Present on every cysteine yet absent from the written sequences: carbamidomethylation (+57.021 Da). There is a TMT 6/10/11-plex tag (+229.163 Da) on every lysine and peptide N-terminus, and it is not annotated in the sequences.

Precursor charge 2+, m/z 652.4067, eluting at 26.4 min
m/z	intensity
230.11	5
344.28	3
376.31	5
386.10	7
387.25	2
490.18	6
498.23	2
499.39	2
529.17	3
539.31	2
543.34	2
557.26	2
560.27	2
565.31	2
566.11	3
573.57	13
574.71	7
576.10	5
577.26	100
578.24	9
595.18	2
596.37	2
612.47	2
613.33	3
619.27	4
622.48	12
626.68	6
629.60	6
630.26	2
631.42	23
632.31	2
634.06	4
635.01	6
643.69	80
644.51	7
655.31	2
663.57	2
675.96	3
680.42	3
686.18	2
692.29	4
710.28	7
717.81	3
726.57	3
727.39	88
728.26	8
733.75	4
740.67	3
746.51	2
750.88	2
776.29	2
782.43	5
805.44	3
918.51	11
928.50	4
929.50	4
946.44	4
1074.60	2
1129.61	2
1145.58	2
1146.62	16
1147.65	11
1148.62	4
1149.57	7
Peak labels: 376.31 -> y1; 490.18 -> y2; 577.26 -> y3; 692.29 -> y4; 805.44 -> y5; 918.51 -> y6; 386.10 -> b1; 612.47 -> b3; 727.39 -> b4; 928.50 -> b6; 560.27 -> y3-NH3; 710.28 -> b4-NH3; 643.69 -> p-H2O(2+); 387.25 -> b1 iso1; 578.24 -> y3 iso1; 728.26 -> b4 iso1
Possible sequences:
#1 RILDSNK, very strong, 99%
Elemental formula: C51[13C]8H104N14[15N]2O16; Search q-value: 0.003; From protein: Transportin-1 (TNPO1, Q92973); Location: 496-502; Observed mass: 1302.799 Da; Residues whose order the peaks leave open: none

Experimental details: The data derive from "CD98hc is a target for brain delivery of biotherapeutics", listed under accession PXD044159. Species sampled: Homo sapiens. Digestion of the proteins employed trypsin. Tandem mass spectra were obtained on Orbitrap Fusion by means of CID fragmentation. Fragment masses are of low resolution, good to about 0.5 m/z.